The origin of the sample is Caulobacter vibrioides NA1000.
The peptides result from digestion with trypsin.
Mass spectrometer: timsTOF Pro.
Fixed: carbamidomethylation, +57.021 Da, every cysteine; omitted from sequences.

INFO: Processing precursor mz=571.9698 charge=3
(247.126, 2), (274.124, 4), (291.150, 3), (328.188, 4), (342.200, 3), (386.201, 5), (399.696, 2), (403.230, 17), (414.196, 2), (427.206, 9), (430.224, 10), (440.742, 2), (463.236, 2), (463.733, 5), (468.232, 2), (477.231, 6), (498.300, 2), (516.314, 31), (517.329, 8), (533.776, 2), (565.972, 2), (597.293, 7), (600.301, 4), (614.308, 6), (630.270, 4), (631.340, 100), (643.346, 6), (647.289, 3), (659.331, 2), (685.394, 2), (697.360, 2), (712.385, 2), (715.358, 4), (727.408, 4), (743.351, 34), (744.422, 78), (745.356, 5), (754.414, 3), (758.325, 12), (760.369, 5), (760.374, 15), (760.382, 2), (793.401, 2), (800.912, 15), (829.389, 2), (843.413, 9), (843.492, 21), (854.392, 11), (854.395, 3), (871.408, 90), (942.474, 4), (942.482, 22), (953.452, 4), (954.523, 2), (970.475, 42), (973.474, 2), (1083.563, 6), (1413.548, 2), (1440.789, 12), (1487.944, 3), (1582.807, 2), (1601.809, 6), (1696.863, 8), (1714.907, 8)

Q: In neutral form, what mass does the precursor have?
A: By the relation M = (m/z − 1.00728) × 3, M is 1712.888 Da.

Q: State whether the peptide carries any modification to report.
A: Negative.

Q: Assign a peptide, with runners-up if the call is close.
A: LCRPSEQVLDLLDR
Certainty: very strong
Other possibilities: nothing close

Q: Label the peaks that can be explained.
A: b2 = 274.124, VLD internal = 328.188, LDL internal = 342.200, y3-NH3 = 386.201, y3 = 403.230, b7-H2O++ = 427.206, b3 = 430.224, b8-NH3++ = 477.231, y4-H2O = 498.300, y4 = 516.314, b9-NH3++ = 533.776, precursor-H2O+++ = 565.972, b5 = 614.308, y5 = 631.340, y12-NH3++ = 712.385, a6 = 715.358, b6 = 743.351, y6 = 744.422, y13++ = 800.912, a7 = 843.413, y7 = 843.492, b7-NH3 = 854.392, b7 = 871.408, a8 = 942.482, b8-NH3 = 953.452, y8-NH3 = 954.523, b8 = 970.475, b9 = 1083.563, y12 = 1440.789, y13-H2O = 1582.807